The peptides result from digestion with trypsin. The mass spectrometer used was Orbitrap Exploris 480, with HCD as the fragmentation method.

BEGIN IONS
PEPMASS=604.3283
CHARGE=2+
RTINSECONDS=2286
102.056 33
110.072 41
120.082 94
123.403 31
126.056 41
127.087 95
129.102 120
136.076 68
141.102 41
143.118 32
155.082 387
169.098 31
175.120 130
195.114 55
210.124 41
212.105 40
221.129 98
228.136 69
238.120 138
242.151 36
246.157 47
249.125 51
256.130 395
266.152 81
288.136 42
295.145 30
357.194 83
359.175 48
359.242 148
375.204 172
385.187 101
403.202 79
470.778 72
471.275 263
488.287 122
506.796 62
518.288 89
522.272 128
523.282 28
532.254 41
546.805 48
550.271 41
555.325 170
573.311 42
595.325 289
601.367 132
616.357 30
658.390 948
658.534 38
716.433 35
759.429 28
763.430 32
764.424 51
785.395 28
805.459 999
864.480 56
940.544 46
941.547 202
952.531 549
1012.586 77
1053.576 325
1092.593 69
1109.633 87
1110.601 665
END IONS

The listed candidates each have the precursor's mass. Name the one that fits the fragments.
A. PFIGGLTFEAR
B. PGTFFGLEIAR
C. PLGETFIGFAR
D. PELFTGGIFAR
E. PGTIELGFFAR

The answer is B.

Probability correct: 99%
Peak labels:
- y7, 805.459
- y6, 658.390
- y10, 1110.601
- y8, 952.531
- b3, 256.130
- b2, 155.082
- y9, 1053.576
- precursor-H2O²⁺, 595.325
- a4, 375.204
- y3, 359.242
- b3-H2O, 238.120
- y5, 601.367
- y1, 175.120
- a5, 522.272
- y4, 488.287
- b4-H2O, 385.187
- int TF-CO, 221.129
- a2, 127.087
- Imm-F, 120.082
- y9-H2O²⁺, 518.288
- b4, 403.202
- a3, 228.136
- y10-H2O, 1092.593
- int TF, 249.125
- y2, 246.157
- b5-H2O, 532.254
- b5, 550.271
- Imm-E, 102.056
- int FF, 295.145